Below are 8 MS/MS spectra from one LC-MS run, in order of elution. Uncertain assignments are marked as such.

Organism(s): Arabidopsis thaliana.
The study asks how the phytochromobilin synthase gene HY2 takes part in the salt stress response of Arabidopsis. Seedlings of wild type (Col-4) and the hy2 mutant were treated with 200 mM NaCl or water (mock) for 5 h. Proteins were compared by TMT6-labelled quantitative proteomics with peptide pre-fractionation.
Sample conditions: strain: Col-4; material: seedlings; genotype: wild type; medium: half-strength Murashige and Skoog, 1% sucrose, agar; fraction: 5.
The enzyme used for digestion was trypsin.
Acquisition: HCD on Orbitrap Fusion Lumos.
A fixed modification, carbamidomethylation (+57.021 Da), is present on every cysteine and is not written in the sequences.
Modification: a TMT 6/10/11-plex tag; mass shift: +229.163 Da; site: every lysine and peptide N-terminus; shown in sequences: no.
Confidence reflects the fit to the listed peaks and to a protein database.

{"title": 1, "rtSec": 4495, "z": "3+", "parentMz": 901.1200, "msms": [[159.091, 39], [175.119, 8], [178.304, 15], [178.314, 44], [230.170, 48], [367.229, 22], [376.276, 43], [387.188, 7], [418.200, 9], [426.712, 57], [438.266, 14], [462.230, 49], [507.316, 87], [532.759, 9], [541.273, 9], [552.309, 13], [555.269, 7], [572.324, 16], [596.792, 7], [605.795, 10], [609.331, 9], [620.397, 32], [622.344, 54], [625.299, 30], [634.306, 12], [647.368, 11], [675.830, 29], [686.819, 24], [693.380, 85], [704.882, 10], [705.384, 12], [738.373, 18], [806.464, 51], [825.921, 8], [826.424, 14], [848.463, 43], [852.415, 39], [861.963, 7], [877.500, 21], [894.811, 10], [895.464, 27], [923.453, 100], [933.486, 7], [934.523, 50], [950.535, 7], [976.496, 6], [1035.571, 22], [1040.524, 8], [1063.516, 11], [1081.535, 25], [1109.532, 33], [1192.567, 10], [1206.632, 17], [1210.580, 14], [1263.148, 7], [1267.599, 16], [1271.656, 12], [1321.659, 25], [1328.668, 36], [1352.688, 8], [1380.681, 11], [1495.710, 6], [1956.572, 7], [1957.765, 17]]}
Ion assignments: 159.091 [imm(W)] | 230.170 [intact tag] | 367.229 [b(1)] | 376.276 [y(1)] | 387.188 [internal-TGID] | 418.200 [b(6)-NH3++] | 426.712 [b(6)++] | 438.266 [b(2)] | 462.230 [b(7)++] | 507.316 [y(2)] | 552.309 [b(3)] | 555.269 [b(8)++] | 596.792 [b(9)-H2O++] | 605.795 [b(9)++] | 609.331 [b(4)] | 622.344 [y(3)] | 625.299 [b(10)-H2O++] | 634.306 [b(10)++] | 693.380 [y(4)] | 738.373 [b(5)] | 806.464 [y(5)] | 852.415 [b(6)] | 877.500 [y(6)] | 895.464 [a(7)] | 923.453 [b(7)] | 934.523 [y(7)] | 1035.571 [y(8)] | 1081.535 [a(8)] | 1109.532 [b(8)] | 1192.567 [b(9)-H2O] | 1206.632 [y(10)] | 1210.580 [b(9)] | 1267.599 [b(10)] | 1321.659 [y(11)] | 1352.688 [a(11)] | 1380.681 [b(11)] | 1495.710 [b(12)]
Potential peptides: {"HANGENAWTGIDGNTGAIADMK": "very strong, 99%"}
Theoretical neutral mass: 2700.3332 Da | Intensity explained: 72% | Cleavages seen: 20 of 21

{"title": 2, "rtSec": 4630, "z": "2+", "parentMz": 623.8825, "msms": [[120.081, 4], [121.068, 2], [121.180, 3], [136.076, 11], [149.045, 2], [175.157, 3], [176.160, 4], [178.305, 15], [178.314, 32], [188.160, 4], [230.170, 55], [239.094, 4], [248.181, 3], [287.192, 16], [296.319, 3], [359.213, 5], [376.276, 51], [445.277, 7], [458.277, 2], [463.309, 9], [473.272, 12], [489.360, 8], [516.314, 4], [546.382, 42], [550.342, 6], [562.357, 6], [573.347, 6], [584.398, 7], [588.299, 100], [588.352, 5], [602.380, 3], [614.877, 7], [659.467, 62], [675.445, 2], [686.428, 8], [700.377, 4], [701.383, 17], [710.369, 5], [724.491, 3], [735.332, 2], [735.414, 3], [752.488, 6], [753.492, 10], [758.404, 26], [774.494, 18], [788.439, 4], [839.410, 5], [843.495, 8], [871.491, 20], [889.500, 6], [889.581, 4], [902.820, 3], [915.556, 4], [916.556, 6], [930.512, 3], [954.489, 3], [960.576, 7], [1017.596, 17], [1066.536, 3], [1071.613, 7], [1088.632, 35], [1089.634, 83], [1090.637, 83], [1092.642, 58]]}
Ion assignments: 230.170 [intact tag] | 287.192 [b(1)] | 376.276 [y(1)] | 445.277 [a(2)] | 473.272 [b(2)] | 489.360 [y(2)] | 546.382 [y(3)] | 588.299 [b(3)] | 614.877 [parent-H2O++] | 659.467 [y(4)] | 701.383 [b(4)] | 758.404 [b(5)] | 774.494 [y(5)] | 843.495 [a(6)] | 871.491 [b(6)] | 960.576 [y(6)]
Potential peptides: {"GWDLGIK": "moderate, 65%", "GWDIGIK": "very weak, 35%"}
Likely interfering peptide: LIGAPAYIECSSK, 3+, precursor 623.02. Ions: 463.309 [y(2)] | 550.342 [y(3)] | 584.398 [b(4)] | 710.369 [y(4)] | 752.488 [b(6)] | 839.410 [y(5)] | 915.556 [b(7)]

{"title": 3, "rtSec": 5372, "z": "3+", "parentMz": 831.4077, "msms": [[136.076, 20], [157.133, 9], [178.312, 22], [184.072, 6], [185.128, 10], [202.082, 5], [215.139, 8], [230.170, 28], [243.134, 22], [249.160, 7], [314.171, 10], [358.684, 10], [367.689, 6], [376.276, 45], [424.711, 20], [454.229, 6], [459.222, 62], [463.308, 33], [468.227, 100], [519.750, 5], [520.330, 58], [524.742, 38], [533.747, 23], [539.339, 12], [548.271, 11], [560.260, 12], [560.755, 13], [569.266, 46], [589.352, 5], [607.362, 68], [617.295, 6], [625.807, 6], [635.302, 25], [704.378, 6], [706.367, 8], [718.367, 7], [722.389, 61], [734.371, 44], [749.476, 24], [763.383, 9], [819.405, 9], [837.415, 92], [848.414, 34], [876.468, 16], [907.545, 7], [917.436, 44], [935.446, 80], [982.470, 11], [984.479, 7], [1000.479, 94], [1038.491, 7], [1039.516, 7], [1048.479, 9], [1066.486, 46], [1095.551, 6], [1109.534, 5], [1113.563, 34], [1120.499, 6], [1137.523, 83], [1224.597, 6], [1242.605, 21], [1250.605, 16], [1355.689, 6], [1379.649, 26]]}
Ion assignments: 136.076 [imm(Y)] | 157.133 [internal-AL-CO] | 184.072 [internal-NS-H2O] | 185.128 [internal-AL] | 202.082 [internal-NS] | 215.139 [internal-LE-CO] | 230.170 [intact tag] | 243.134 [internal-LE] | 314.171 [internal-ALE] | 376.276 [y(1)] | 463.308 [y(2)] | 520.330 [y(3)] | 548.271 [b(3)] | 589.352 [y(4)-H2O] | 607.362 [y(4)] | 617.295 [b(4)-H2O] | 635.302 [b(4)] | 704.378 [y(5)-H2O] | 722.389 [y(5)] | 734.371 [b(5)] | 819.405 [y(6)-H2O] | 837.415 [y(6)] | 848.414 [b(6)] | 917.436 [b(7)-H2O] | 935.446 [b(7)] | 982.470 [y(7)-H2O] | 1000.479 [y(7)] | 1038.491 [a(8)] | 1048.479 [b(8)-H2O] | 1066.486 [b(8)] | 1095.551 [y(8)-H2O] | 1109.534 [a(9)] | 1113.563 [y(8)] | 1120.499 [b(9)-NH3] | 1137.523 [b(9)] | 1224.597 [y(9)-H2O] | 1242.605 [y(9)] | 1250.605 [b(10)] | 1355.689 [y(10)] | 1379.649 [b(11)]
Potential peptides: {"CGTSVNSMALELYDDSGSK": "very strong, 99%"}
Theoretical neutral mass: 2491.1976 Da | Intensity explained: 70% | Cleavages seen: 16 of 18

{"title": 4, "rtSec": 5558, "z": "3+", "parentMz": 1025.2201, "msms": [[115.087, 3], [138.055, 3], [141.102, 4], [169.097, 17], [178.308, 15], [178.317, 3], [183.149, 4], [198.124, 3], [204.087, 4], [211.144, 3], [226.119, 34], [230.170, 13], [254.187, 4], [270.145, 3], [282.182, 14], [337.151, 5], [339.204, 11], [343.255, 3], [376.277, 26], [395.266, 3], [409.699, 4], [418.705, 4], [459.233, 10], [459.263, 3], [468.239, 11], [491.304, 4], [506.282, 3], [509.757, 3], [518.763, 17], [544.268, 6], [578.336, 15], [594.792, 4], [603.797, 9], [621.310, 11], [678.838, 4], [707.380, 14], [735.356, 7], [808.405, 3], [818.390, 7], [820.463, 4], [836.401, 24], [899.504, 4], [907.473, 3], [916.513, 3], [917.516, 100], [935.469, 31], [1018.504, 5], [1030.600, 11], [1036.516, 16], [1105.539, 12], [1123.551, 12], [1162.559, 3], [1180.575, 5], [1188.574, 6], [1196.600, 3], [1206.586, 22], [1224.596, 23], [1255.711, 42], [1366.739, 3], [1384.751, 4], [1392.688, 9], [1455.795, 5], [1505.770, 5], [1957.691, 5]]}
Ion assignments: 141.102 [internal-PA-CO] | 169.097 [internal-PA] | 183.149 [internal-IP-CO] | 198.124 [internal-PQ-CO] | 211.144 [internal-IP] | 226.119 [internal-PQ] | 230.170 [intact tag] | 270.145 [internal-TPA] | 282.182 [internal-PAI] | 339.204 [internal-PQI] | 376.277 [y(1)] | 395.266 [internal-PAII] | 459.263 [y(6)++] | 491.304 [y(2)] | 506.282 [b(2)] | 578.336 [y(3)] | 621.310 [b(3)] | 707.380 [y(4)] | 735.356 [b(4)] | 808.405 [a(5)] | 818.390 [b(5)-H2O] | 820.463 [y(5)] | 836.401 [b(5)] | 899.504 [y(6)-H2O] | 907.473 [a(6)] | 917.516 [y(6)] | 935.469 [b(6)] | 1018.504 [b(7)-H2O] | 1030.600 [y(7)] | 1036.516 [b(7)] | 1105.539 [b(8)-H2O] | 1123.551 [b(8)] | 1196.600 [a(9)] | 1206.586 [b(9)-H2O] | 1224.596 [b(9)] | 1255.711 [y(9)] | 1366.739 [y(10)-H2O] | 1384.751 [y(10)] | 1392.688 [b(11)] | 1455.795 [y(11)] | 1505.770 [b(12)]
Potential peptides: {"FEDNTVTSTPAIIAEPQIPIESDK": "very strong, 99%"}
Theoretical neutral mass: 3072.6273 Da | Intensity explained: 80% | Cleavages seen: 20 of 23

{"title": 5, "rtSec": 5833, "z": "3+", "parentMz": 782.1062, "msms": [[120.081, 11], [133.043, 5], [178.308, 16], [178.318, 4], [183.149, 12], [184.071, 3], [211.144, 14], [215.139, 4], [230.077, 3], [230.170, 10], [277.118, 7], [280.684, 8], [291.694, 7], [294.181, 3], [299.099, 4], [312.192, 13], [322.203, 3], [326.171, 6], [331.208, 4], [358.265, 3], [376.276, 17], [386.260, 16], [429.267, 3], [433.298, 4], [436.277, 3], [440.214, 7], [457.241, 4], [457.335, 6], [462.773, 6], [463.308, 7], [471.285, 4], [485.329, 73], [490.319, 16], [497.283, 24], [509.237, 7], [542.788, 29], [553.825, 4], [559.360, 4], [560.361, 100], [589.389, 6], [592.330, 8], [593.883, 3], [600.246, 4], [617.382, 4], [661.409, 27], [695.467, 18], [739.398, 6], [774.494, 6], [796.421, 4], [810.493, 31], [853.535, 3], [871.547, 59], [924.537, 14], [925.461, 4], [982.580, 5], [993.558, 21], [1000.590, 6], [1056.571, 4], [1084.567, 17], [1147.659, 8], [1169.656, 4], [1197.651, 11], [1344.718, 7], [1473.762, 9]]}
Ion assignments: 120.081 [imm(F)] | 133.043 [imm(C(cam))] | 183.149 [internal-PL-CO] | 211.144 [internal-PL] | 215.139 [internal-LT] | 230.077 [internal-DN] | 230.170 [intact tag] | 277.118 [internal-FE] | 280.684 [y(3)++] | 294.181 [internal-PLT-H2O] | 312.192 [internal-PLT] | 322.203 [y(4)-H2O++] | 326.171 [internal-PLD] | 331.208 [y(4)++] | 358.265 [a(2)] | 376.276 [y(1)] | 386.260 [b(2)] | 436.277 [y(6)++] | 440.214 [internal-PLDN] | 457.335 [a(3)] | 463.308 [y(2)] | 485.329 [b(3)] | 560.361 [y(3)] | 600.246 [internal-PLDNC] | 661.409 [y(4)] | 695.467 [b(5)] | 774.494 [y(5)] | 810.493 [b(6)] | 853.535 [y(6)-H2O] | 871.547 [y(6)] | 924.537 [b(7)] | 982.580 [y(7)-H2O] | 1000.590 [y(7)] | 1056.571 [a(8)] | 1084.567 [b(8)] | 1147.659 [y(8)] | 1169.656 [a(9)] | 1197.651 [b(9)] | 1344.718 [b(10)] | 1473.762 [b(11)]
Potential peptides: {"GVVPLDNCLFEPLTPSK": "very strong, 99%"}
Theoretical neutral mass: 2343.2914 Da | Intensity explained: 74% | Cleavages seen: 14 of 16

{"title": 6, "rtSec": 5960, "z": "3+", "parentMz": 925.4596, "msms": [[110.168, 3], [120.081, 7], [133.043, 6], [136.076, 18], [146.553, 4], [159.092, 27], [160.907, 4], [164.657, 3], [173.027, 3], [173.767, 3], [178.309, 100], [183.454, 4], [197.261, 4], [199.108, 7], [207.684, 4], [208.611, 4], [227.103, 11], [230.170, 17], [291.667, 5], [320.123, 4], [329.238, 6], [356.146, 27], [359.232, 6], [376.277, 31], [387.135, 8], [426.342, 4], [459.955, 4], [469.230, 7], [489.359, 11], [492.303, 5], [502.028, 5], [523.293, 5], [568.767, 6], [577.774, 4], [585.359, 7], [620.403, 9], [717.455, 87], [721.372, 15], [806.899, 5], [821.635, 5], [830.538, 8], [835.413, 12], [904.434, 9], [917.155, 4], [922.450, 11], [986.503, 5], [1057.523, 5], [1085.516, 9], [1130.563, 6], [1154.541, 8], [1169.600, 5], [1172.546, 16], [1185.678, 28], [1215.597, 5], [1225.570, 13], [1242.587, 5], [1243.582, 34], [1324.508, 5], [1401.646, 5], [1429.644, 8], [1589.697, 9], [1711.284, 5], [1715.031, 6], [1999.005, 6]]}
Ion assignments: 133.043 [imm(C(cam))] | 136.076 [imm(Y)] | 159.092 [imm(W)] | 199.108 [internal-PE-CO] | 227.103 [internal-PE] | 230.170 [intact tag] | 329.238 [b(1)] | 356.146 [internal-PEE] | 359.232 [y(4)++] | 376.277 [y(1)] | 387.135 [internal-CPE] | 469.230 [internal-PEEL] | 489.359 [y(2)] | 492.303 [b(2)] | 620.403 [y(3)] | 717.455 [y(4)] | 721.372 [b(5)] | 830.538 [y(5)] | 835.413 [b(7)] | 904.434 [b(8)-H2O] | 922.450 [b(8)] | 1057.523 [a(9)] | 1085.516 [b(9)] | 1154.541 [b(10)-H2O] | 1172.546 [b(10)] | 1185.678 [y(8)] | 1225.570 [b(11)-H2O] | 1243.582 [b(11)] | 1429.644 [b(12)] | 1589.697 [b(13)]
Potential peptides: {"VYGGDGGSYSAWCPEELPMLK": "very strong, 99%"}
Theoretical neutral mass: 2773.3497 Da | Intensity explained: 65% | Cleavages seen: 15 of 20
Likely interfering peptide: NAGLPSADDVFSQISGPPEFLNNR, 3+, precursor 925.47. Ions: 585.359 [b(4)] | 986.503 [y(8)] | 1130.563 [y(10)] | 1169.600 [b(10)]

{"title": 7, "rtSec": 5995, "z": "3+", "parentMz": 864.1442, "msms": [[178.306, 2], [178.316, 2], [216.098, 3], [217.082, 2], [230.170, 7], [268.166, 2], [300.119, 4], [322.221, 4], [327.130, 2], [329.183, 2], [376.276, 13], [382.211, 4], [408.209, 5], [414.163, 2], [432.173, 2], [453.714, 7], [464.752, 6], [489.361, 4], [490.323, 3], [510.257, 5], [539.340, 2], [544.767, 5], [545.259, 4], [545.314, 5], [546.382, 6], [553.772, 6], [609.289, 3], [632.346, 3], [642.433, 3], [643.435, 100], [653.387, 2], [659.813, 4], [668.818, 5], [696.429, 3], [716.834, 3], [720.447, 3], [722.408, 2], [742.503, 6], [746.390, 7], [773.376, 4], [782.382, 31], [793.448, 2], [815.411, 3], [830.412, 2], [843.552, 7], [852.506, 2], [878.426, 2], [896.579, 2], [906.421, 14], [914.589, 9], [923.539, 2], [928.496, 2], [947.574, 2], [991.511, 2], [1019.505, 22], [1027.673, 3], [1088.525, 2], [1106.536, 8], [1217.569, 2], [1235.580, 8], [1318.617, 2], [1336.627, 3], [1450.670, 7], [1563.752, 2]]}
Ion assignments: 216.098 [internal-TN] | 217.082 [internal-SE] | 230.170 [intact tag] | 268.166 [internal-PGL] | 322.221 [y(4)++] | 329.183 [internal-TNL] | 376.276 [y(1)] | 432.173 [internal-SETN] | 489.361 [y(2)] | 545.314 [b(3)] | 546.382 [y(3)] | 632.346 [b(4)] | 643.435 [y(4)] | 742.503 [y(5)] | 746.390 [b(5)] | 843.552 [y(6)] | 878.426 [a(6)] | 896.579 [y(7)-H2O] | 906.421 [b(6)] | 914.589 [y(7)] | 991.511 [a(7)] | 1019.505 [b(7)] | 1027.673 [y(8)] | 1088.525 [b(8)-H2O] | 1106.536 [b(8)] | 1217.569 [b(9)-H2O] | 1235.580 [b(9)] | 1318.617 [b(10)-H2O] | 1336.627 [b(10)] | 1450.670 [b(11)] | 1563.752 [b(12)]
Potential peptides: {"DSLSNCLSETNLLATVPGLK": "very strong, 99%"}
Theoretical neutral mass: 2589.4089 Da | Intensity explained: 67% | Cleavages seen: 17 of 19

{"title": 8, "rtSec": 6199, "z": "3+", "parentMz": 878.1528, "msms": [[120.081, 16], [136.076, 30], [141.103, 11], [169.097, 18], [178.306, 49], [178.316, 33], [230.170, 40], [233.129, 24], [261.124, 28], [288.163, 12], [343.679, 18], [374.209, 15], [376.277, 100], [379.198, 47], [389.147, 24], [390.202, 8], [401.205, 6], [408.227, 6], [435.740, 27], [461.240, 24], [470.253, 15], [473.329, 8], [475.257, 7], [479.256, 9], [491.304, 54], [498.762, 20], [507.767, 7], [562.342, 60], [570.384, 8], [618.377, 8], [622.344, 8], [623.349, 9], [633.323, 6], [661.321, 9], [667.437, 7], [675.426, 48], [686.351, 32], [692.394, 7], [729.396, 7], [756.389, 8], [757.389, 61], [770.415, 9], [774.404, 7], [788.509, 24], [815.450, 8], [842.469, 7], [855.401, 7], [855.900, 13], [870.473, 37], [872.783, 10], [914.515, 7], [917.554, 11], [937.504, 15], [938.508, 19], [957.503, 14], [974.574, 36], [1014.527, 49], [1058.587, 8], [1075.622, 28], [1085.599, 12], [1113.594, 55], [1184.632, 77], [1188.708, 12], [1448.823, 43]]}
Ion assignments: 136.076 [imm(Y)] | 141.103 [internal-AP-CO] | 169.097 [internal-AP] | 230.170 [intact tag] | 233.129 [internal-PY-CO] | 261.124 [internal-PY] | 374.209 [internal-PYL] | 376.277 [y(1)] | 390.202 [b(1)] | 401.205 [internal-LTGE] | 461.240 [b(2)] | 475.257 [internal-PYLT] | 491.304 [y(2)] | 562.342 [y(3)] | 661.321 [internal-PYLTGE] | 675.426 [y(4)] | 686.351 [b(4)] | 692.394 [y(18)+++] | 729.396 [a(5)] | 757.389 [b(5)] | 788.509 [y(5)] | 870.473 [b(6)] | 917.554 [y(6)] | 957.503 [b(7)] | 974.574 [y(7)] | 1014.527 [b(8)] | 1058.587 [y(8)-NH3] | 1075.622 [y(8)] | 1085.599 [a(9)] | 1113.594 [b(9)] | 1184.632 [b(10)] | 1188.708 [y(9)] | 1448.823 [y(11)]
Potential peptides: {"CAPQALSGVAPYLTGELLADK": "very strong, 99%"}
Theoretical neutral mass: 2631.4348 Da | Intensity explained: 69% | Cleavages seen: 19 of 20